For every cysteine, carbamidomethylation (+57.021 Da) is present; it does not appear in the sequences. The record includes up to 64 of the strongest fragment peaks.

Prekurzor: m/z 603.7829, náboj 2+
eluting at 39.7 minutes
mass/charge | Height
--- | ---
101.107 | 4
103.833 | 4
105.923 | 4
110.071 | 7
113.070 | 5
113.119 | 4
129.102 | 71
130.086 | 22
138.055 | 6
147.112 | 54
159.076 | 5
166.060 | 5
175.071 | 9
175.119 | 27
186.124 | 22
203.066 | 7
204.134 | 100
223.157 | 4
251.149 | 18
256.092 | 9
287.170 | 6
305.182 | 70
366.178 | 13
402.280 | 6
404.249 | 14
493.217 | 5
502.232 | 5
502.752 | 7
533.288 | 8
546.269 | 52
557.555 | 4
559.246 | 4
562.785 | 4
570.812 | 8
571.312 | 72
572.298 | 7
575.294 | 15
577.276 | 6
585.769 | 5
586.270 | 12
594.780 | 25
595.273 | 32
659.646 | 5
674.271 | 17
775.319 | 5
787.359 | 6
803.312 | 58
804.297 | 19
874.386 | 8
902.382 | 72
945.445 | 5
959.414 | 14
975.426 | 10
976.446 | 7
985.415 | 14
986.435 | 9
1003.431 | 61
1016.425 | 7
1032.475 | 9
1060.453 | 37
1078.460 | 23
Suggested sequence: DSAERDEVTGK [0.99]
Elemental formula: C47H79N15O22; Error: -1.0 ppm; Intensity explained: 69%; Cleavage: one end was not made by the enzyme; Order not shown by the fragments: A3-R5
Explained peaks: 204.134: y2 | 902.382: b8 | 129.102: y1-H2O | 305.182: y3 | 1003.431: b9 | 803.312: b7 | 147.112: y1 | 546.269: y10++ | 1060.453: b10 | 595.273: p-NH3++ | 594.780: p-H2O++ | 130.086: y1-NH3 | 186.124: y2-H2O | 674.271: b6 | 985.415: b9-H2O | 404.249: y4 | 256.092: b3-H2O | 175.071: a2 | 874.386: a8 | 533.288: y5 | 203.066: b2 | 502.752: y9++ | 287.170: y3-H2O | 159.076: internal SA | 775.319: a7 | 493.217: b9-H2O++ | 559.246: b5 | 101.107: imm(K)

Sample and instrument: The protein sample was treated with trypsin for digestion. Tandem mass spectra were obtained on Orbitrap Exploris 480 by means of HCD fragmentation.